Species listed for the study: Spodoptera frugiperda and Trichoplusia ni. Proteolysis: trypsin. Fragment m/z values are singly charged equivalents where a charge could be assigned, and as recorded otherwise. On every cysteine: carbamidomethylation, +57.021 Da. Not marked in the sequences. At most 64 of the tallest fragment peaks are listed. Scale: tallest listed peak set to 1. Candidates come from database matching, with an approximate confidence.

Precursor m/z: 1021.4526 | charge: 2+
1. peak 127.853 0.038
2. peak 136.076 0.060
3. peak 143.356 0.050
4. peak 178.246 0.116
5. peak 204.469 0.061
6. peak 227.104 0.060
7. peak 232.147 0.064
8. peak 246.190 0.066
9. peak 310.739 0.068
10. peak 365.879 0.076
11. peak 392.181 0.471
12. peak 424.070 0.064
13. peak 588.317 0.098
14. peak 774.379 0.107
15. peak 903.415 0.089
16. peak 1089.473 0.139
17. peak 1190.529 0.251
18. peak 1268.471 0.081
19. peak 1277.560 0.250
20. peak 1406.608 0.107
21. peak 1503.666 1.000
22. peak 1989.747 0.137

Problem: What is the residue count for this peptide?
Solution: Number of residues: 19.

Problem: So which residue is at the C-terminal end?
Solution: R = arginine.

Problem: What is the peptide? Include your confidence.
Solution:
- IYDFPESTGEEGEAAEAAR 99%

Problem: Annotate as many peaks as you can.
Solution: 136.08 immonium Y; 227.10 internal-PE; 392.18 b3; 588.32 y6; 774.38 y8; 903.42 y9; 1089.47 y11; 1190.53 y12; 1277.56 y13; 1406.61 y14; 1503.67 y15

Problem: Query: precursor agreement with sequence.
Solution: Error -0.3 ppm vs. calculated m/z 1021.4529.

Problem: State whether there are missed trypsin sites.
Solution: Missed sites: 0.

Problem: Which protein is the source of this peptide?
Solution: Septin-7 isoform X1 (LOC113496464, A0A7E5VT68, Trichoplusia ni), residues 466 to 484.